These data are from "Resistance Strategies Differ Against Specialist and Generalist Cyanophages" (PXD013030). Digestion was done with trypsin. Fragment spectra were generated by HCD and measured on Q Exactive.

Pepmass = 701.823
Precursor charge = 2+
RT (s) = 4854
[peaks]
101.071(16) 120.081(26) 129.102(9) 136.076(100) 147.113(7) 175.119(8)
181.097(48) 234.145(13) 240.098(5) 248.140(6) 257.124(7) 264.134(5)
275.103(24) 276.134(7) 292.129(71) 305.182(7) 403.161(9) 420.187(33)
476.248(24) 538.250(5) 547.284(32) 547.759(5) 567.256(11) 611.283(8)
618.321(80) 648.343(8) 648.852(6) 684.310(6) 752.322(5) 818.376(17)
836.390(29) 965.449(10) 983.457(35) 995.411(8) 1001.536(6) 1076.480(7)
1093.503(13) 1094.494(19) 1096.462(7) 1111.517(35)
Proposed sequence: YQQFW[Dioxidation]AAGNASK
Probability: 0.90
Modifications: dioxidation on W5; Theoretical neutral mass: 1401.6313 Da; Matched intensity: 84%; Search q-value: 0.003; Observed mass: 1401.631 Da; Residues whose order the peaks leave open: Y1-Q2, G8-N9
Annotated peaks: 136.076 [imm. Y], 618.321 [y7], 292.129 [b2], 983.457 [y9], 1111.517 [y10], 420.187 [b3], 547.284 [y6], 836.390 [y8], 120.081 [imm. F], 275.103 [b2-NH3], 476.248 [y5], 1094.494 [y10-NH3], 818.376 [y8-H2O], 101.071 [imm. Q], 1093.503 [y10-H2O], 234.145 [y2], 567.256 [b4], 965.449 [y9-H2O], 129.102 [y1-H2O], 403.161 [b3-NH3], 611.283 [y11-H2O++], 305.182 [y3], 147.113 [y1], 257.124 [QQ internal], 276.134 [QF internal], 248.140 [QF-CO internal], 264.134 [a2]